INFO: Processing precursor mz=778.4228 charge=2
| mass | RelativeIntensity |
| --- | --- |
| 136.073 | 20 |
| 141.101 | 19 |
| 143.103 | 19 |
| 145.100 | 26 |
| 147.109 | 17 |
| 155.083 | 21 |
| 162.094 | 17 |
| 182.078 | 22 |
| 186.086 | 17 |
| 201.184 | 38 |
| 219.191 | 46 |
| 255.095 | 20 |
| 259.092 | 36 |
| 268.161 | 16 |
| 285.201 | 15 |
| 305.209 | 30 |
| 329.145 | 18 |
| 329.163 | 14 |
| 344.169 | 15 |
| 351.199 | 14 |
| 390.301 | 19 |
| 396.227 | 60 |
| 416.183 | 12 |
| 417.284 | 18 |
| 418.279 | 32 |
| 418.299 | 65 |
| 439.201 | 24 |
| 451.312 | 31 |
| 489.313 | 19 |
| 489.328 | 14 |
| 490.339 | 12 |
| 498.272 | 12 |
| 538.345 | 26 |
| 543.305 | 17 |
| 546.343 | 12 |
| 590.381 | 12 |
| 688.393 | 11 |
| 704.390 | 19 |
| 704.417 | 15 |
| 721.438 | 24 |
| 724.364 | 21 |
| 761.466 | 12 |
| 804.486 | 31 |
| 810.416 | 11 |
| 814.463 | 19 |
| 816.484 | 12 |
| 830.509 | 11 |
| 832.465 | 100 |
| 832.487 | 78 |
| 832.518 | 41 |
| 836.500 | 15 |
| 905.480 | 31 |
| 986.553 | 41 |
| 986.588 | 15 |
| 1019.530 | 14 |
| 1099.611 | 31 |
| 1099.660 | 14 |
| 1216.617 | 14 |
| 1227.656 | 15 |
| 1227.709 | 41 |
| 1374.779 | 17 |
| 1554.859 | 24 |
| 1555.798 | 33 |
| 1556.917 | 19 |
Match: [+304.2054]-IATNQPGLQFY, 0.99
Theoretical neutral mass: 1554.8349 Da
Precursor error: -2.5 ppm
Cleavages seen: 9 of 10
Measured neutral mass: 1554.831 Da
Residues the ladder does not order: P6-G7
Fragment annotation:
- 136.073: Y immonium
- 182.078: y1
- 305.209: intact tag
- 329.145: y2
- 390.301: a1
- 418.299: b1
- 489.328: b2
- 590.381: b3
- 704.417: b4
- 724.364: y6
- 804.486: a5
- 814.463: b5-H2O
- 832.487: b5
- 986.553: b7
- 1099.660: b8
- 1227.709: b9
- 1374.779: b10

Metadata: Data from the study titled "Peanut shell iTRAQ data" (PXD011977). organism=Arachis hypogaea. The enzyme used for digestion was trypsin. What were the spectra measured on? TripleTOF 5600.